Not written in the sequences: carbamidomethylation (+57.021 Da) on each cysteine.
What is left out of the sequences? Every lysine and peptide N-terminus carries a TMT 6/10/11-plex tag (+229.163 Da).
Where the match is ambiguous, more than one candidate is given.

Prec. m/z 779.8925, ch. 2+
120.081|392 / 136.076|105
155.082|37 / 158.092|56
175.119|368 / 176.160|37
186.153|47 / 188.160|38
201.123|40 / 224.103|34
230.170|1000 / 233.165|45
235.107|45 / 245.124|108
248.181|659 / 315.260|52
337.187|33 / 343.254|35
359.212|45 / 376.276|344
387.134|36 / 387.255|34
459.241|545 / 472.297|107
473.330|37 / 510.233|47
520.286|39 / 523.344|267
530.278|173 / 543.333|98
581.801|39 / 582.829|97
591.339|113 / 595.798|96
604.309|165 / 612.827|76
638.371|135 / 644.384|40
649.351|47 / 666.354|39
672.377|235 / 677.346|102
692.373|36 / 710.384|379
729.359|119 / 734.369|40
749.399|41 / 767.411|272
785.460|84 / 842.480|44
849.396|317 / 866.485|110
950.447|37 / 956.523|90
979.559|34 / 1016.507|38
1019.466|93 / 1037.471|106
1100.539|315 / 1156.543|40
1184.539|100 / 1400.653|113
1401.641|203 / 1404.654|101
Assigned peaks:
175.119 → y(1) +R
710.384 → y(6)
1100.539 → y(10)
459.241 → b(3) +GGD
530.278 → b(4) +A
677.346 → b(5) +F
734.369 → b(6) +G
849.396 → b(7) +D
950.447 → b(8) +T
1037.471 → b(9) +S
1184.539 → b(10) +F
158.092 → y(1)-NH3
245.124 → y(2)-NH3
692.373 → y(6)-H2O
1019.466 → b(9)-H2O
649.351 → a(5)
1156.543 → a(10)
120.081 → imm. F
230.170 → whole tag
Leading candidate: GGDAFGDTSFLSR 90%
Modified residues: only the fixed ones | Molecular formula: C65[13C]4H104N17[15N]O23 | Mass error: +5.0 ppm | Intensity explained: 48% | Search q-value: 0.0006 | Protein: Cdc42 effector protein 5 (CDC42EP5, Q6NZY7) | Protein positions: 39-51 | Order not shown by the fragments: G1-D3, L11-S12

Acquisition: This sample is of Homo sapiens origin. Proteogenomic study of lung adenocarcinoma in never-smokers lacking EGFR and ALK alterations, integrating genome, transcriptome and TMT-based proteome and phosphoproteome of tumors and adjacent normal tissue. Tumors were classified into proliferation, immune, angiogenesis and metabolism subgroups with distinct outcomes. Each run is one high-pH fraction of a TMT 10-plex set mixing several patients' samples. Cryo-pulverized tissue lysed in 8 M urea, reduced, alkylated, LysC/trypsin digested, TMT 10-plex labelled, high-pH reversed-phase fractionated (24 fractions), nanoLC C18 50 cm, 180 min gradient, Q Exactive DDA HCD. Sample conditions: material: lung tissue; clinical group: never-smoker lung adenocarcinoma without EGFR or ALK alteration; extract: tryptic peptides, high-pH reversed-phase fraction, global proteome; fraction: 10. Enzyme used for proteolysis: trypsin. Tandem mass spectra were obtained on Q Exactive by means of HCD fragmentation.